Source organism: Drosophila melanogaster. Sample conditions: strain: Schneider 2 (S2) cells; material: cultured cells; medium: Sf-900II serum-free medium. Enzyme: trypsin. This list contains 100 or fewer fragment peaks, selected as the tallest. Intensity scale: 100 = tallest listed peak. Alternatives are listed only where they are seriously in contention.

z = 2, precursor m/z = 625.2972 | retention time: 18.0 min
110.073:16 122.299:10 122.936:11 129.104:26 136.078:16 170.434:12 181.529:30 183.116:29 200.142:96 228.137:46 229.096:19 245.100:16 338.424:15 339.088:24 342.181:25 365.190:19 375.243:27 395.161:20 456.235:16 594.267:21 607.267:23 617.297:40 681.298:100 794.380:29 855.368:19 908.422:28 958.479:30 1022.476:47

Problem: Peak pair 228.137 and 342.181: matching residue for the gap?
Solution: The residue matching the gap of 114.044 is asparagine (N), residue mass 114.043.

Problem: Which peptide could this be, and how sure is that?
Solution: NLNNISNDM[Oxidation]AK
P(correct): 99%

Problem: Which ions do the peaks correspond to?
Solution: y1-H2O (129.104), a2 (200.142), b2 (228.137), int. NN (229.096), b3 (342.181), y3 (365.190), y5 (594.267), y6-CH4SO (617.297), y6 (681.298), y7 (794.380), y8 (908.422), y9 (1022.476)

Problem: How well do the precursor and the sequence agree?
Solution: The m/z should be 625.2957 in theory, so the error is +2.4 ppm.

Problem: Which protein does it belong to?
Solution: Sorting nexin (SH3PX1, Q9NCC3), residues 383 to 393.